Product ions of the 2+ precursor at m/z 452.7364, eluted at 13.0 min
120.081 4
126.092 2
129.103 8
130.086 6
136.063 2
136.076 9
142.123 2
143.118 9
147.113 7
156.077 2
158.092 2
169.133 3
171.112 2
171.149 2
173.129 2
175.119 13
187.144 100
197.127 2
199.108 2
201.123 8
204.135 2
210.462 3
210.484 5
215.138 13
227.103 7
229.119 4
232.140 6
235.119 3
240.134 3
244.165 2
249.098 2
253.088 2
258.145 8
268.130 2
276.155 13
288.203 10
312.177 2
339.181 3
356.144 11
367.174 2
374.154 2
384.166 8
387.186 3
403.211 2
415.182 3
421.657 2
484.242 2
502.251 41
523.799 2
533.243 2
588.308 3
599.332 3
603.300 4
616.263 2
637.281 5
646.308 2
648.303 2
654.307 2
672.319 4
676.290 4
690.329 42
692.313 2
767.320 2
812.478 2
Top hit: TLSTPEEK
Probability: 99%
Modifications: none | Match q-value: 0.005 | Precursor neutral mass: 903.458 Da | Termini: one end was not made by the enzyme
Peak assignments:
120.081 4 unassigned
126.092 2 unassigned
129.103 8 y1-H2O
130.086 6 y1-NH3
136.063 2 unassigned
136.076 9 unassigned
142.123 2 unassigned
143.118 9 unassigned
147.113 7 y1
156.077 2 unassigned
158.092 2 unassigned
169.133 3 unassigned
171.112 2 int TP-CO
171.149 2 unassigned
173.129 2 int LS-CO
175.119 13 unassigned
187.144 100 a2
197.127 2 b2-H2O
199.108 2 int TP
201.123 8 int LS
204.135 2 unassigned
210.462 3 unassigned
210.484 5 unassigned
215.138 13 b2
227.103 7 int PE
229.119 4 unassigned
232.140 6 unassigned
235.119 3 unassigned
240.134 3 unassigned
244.165 2 unassigned
249.098 2 unassigned
253.088 2 unassigned
258.145 8 y2-H2O
268.130 2 unassigned
276.155 13 y2
288.203 10 unassigned
312.177 2 unassigned
339.181 3 unassigned
356.144 11 int PEE
367.174 2 unassigned
374.154 2 unassigned
384.166 8 unassigned
387.186 3 y3-H2O
403.211 2 unassigned
415.182 3 int STPE
421.657 2 unassigned
484.242 2 y4-H2O
502.251 41 y4
523.799 2 unassigned
533.243 2 unassigned
588.308 3 unassigned
599.332 3 unassigned
603.300 4 y5
616.263 2 unassigned
637.281 5 unassigned
646.308 2 unassigned
648.303 2 unassigned
654.307 2 unassigned
672.319 4 y6-H2O
676.290 4 unassigned
690.329 42 y6
692.313 2 unassigned
767.320 2 unassigned
812.478 2 unassigned

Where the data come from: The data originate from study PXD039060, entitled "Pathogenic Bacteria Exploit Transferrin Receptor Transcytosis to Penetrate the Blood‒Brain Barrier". The sample comes from Homo sapiens. The sample: strain: HBMEC (human brain microvascular endothelial cells). Digestion: trypsin. Instrument: Q Exactive HF, HCD.